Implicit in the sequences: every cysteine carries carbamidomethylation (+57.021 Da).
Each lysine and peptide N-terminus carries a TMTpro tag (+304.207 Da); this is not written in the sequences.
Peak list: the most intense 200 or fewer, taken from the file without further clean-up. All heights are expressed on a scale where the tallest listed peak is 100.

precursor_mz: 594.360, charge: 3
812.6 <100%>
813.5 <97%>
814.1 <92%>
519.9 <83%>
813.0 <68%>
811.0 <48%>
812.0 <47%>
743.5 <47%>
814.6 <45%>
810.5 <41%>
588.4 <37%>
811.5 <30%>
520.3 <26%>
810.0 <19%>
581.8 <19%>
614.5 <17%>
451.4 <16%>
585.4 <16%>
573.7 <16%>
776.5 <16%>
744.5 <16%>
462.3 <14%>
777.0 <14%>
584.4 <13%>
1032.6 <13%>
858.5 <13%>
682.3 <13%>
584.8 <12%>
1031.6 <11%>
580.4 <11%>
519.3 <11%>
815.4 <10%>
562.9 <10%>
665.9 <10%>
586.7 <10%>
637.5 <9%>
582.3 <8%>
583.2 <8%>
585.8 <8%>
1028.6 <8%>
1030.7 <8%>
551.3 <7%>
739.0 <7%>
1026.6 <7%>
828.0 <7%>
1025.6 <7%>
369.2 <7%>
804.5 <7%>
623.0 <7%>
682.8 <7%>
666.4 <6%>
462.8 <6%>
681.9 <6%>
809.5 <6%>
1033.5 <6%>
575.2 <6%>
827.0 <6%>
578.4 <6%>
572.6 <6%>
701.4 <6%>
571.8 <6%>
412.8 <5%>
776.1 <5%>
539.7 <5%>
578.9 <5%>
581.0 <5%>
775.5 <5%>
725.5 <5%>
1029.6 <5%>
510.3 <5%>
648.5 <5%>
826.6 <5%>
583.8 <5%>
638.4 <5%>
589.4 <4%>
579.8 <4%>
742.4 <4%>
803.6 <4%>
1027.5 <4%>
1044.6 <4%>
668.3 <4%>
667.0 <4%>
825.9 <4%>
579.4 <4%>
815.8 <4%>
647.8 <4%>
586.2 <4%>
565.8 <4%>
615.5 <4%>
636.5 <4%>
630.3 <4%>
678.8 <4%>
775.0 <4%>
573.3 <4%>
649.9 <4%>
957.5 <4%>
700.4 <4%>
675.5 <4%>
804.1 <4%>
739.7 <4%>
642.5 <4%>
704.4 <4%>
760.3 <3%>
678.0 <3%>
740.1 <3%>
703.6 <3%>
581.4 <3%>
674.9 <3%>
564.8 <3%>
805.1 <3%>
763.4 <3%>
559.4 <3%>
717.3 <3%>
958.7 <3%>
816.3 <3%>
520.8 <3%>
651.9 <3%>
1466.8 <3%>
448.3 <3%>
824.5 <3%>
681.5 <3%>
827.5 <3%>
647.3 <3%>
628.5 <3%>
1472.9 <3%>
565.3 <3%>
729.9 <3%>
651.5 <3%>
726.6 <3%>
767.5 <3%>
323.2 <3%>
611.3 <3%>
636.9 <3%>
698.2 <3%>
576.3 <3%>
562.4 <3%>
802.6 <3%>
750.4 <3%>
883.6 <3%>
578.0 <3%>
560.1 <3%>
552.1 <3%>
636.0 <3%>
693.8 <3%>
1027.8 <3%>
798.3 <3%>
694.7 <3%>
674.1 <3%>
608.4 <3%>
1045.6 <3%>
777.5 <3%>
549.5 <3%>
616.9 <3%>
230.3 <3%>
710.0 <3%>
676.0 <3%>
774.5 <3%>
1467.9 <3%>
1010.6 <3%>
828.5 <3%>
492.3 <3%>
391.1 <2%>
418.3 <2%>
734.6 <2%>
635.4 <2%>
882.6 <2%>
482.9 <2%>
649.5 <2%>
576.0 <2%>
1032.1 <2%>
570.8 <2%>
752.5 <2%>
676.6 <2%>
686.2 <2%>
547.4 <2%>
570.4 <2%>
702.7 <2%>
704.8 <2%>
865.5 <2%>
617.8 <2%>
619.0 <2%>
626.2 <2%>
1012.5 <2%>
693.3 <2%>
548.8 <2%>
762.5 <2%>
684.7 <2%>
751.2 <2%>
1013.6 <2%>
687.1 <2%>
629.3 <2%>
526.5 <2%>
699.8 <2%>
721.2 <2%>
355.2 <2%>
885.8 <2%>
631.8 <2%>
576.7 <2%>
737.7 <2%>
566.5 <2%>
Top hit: KSVDEYK (99%)
Mods: only the fixed ones; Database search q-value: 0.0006; Order taken from the database: none
Identified fragments:
m/z 451.4: y1
m/z 462.3: b3²⁺
m/z 519.9: b4²⁺
m/z 584.4: b5²⁺
m/z 588.4: precursor-H2O³⁺
m/z 614.5: y2
m/z 615.5: y2 13C
m/z 665.9: b6²⁺
m/z 743.5: y3
m/z 744.5: y3 13C
m/z 824.5: b2
m/z 858.5: y4
m/z 957.5: y5
m/z 1044.6: y6
m/z 1045.6: y6 13C

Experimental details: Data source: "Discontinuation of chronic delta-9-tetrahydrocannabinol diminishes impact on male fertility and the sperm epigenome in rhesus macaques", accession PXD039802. The sample was taken from Macaca mulatta. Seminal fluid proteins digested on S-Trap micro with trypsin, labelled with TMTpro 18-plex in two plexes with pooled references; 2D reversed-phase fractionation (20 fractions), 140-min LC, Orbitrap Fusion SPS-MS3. Recorded for this sample: run type: fraction series; material: seminal fluid; mixed conditions: pre-THC, moderate THC, heavy THC and post-discontinuation samples plus pooled reference. The protease used was trypsin. MS instrument: Orbitrap Fusion. Fragment m/z values are accurate only to about 0.5.